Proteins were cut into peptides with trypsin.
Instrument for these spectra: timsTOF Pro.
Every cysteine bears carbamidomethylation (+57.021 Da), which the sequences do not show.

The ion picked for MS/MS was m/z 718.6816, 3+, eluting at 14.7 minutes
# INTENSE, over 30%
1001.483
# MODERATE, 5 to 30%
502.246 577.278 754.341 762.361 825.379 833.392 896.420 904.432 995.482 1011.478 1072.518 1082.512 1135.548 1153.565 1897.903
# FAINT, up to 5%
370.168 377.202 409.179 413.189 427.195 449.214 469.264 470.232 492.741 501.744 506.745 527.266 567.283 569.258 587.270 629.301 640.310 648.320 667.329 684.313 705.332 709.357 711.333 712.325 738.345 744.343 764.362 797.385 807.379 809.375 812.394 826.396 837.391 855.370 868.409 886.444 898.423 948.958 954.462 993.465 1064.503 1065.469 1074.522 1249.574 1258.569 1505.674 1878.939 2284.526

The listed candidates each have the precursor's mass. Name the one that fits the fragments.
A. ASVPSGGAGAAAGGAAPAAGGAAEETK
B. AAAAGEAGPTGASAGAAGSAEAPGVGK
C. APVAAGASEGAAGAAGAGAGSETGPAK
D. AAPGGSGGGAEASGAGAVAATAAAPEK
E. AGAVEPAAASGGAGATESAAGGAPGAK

ASVPSGGAGAAAGGAAPAAGGAAEETK, choice A.

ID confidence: 0.99
Annotated peaks:
mz,ion
377.20,y3
577.28,y5
648.32,y6
705.33,y7
762.36,y8
833.39,y9
904.43,y10
1001.48,y11
1072.52,y12
629.30,y15++
764.36,y19++
948.96,y24++
684.31,b9
826.40,b11
954.46,b13
1011.48,b14
1082.51,b15
1153.57,b16
744.34,y8-H2O
492.74,y11-NH3++
993.47,b14-H2O
1064.50,b15-H2O
1135.55,b16-H2O
370.17,PSGGA internal